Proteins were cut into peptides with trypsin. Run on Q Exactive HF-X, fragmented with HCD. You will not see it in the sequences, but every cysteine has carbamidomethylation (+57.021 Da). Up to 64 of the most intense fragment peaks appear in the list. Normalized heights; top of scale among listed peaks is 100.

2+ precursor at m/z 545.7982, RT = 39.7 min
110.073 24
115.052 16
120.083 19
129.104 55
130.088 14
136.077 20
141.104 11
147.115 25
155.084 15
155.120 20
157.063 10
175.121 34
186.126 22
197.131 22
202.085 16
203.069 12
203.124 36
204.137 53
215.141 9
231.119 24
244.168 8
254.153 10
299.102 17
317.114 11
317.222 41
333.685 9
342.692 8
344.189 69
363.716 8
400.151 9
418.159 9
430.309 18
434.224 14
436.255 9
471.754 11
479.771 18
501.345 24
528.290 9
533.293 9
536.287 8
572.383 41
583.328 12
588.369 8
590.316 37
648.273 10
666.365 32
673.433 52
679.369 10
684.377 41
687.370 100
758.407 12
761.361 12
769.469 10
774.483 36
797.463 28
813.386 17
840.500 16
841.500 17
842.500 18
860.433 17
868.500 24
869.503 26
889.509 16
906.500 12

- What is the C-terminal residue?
  Lysine, i.e. K.

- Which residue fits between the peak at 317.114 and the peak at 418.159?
  That is a gap of 101.045, so it matches threonine (T) (residue mass 101.048).

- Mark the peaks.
  115.052: b(2), 129.104: y(1)-H2O, 130.088: y(1)-NH3, 147.115: y(1), 186.126: y(2)-H2O, 202.085: b(3), 204.137: y(2), 299.102: b(4)-H2O, 317.114: b(4), 317.222: y(3), 400.151: b(5)-H2O, 418.159: b(5), 430.309: y(4), 436.255: y(9)-H2O++, 479.771: y(10)-H2O++, 501.345: y(5), 572.383: y(6), 673.433: y(7), 774.483: y(8), 889.509: y(9)

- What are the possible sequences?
  GGSDTTAALLGK [0.85] or GGSDTTAAILGK [0.10]
The I/L forms fit the peaks equally well.